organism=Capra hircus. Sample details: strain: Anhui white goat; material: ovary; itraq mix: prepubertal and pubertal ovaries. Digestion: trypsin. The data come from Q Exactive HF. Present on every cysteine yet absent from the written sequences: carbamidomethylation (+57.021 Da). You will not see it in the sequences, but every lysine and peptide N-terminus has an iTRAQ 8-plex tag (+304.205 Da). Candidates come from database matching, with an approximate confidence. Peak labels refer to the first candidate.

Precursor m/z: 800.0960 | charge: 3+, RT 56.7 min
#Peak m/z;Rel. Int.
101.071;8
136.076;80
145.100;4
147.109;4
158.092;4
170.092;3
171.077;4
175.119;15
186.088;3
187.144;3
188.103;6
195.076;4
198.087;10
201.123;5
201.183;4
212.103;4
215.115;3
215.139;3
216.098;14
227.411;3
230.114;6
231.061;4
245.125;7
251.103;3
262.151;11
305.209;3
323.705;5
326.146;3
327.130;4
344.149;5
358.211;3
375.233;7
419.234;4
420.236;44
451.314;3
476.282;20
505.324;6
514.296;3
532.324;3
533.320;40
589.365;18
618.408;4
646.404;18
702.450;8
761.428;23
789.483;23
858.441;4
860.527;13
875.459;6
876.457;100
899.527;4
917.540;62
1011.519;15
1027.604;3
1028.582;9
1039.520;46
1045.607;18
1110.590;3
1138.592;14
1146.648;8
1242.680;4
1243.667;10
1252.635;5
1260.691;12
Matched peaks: imm. Q at 101.071 | imm. Y at 136.076 | y1-NH3 at 158.092 | y1 at 175.119 | QG internal at 186.088 | LT-CO internal at 187.144 | NT-CO internal at 188.103 | NT-H2O internal at 198.087 | SL internal at 201.123 | TQ-H2O internal at 212.103 | LT internal at 215.139 | NT internal at 216.098 | TQ internal at 230.114 | DD internal at 231.061 | y2-NH3 at 245.125 | y2 at 262.151 | y3-NH3 at 358.211 | y3 at 375.233 | b1 at 420.236 | y4 at 476.282 | a2 at 505.324 | y10-H2O++ at 514.296 | b2 at 533.320 | y5 at 589.365 | a3 at 618.408 | b3 at 646.404 | y6 at 702.450 | b4 at 761.428 | y7 at 789.483 | b5-H2O at 858.441 | y8 at 860.527 | b5 at 876.457 | y9-H2O at 899.527 | y9 at 917.540 | y10-H2O at 1027.604 | y10-NH3 at 1028.582 | b6 at 1039.520 | y10 at 1045.607 | a7 at 1110.590 | b7 at 1138.592 | y11 at 1146.648 | y12-H2O at 1242.680 | y12-NH3 at 1243.667 | b8 at 1252.635 | y12 at 1260.691
ID: DLLDDYVNTQGASLLTLSR - high, 99%
Theoretical neutral mass: 2397.2694 Da; Error: -1.4 ppm; Intensity explained: 89%; From protein: Plasminogen (PLG, Q7M323); Protein positions: 1-19